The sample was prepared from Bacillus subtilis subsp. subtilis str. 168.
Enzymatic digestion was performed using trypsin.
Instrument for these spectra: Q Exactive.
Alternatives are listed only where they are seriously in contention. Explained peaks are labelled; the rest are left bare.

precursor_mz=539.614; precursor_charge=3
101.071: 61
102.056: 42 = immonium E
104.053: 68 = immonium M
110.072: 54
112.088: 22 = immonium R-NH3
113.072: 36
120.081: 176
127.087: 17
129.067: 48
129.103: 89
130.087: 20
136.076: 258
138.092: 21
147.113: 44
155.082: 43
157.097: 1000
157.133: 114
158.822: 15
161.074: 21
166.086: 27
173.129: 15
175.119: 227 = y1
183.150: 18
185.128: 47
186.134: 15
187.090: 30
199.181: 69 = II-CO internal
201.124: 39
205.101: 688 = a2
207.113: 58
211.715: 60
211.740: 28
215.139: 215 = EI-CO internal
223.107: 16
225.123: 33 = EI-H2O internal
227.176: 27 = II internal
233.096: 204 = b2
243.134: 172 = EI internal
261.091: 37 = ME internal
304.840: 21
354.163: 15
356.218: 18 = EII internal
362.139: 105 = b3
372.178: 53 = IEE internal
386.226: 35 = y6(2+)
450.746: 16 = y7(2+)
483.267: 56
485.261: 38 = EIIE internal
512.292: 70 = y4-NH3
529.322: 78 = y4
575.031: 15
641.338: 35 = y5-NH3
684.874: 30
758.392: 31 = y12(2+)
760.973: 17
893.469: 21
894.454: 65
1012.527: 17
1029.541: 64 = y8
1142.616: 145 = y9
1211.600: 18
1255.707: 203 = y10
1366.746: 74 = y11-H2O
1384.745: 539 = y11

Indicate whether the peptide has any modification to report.
No reportable modification.

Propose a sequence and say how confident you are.
1. TMEIIEELEPTRR: confident

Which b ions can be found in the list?
b2 and b3.

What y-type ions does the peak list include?
y1, y4, y6, y7, y8, y9, y10, y11 and y12.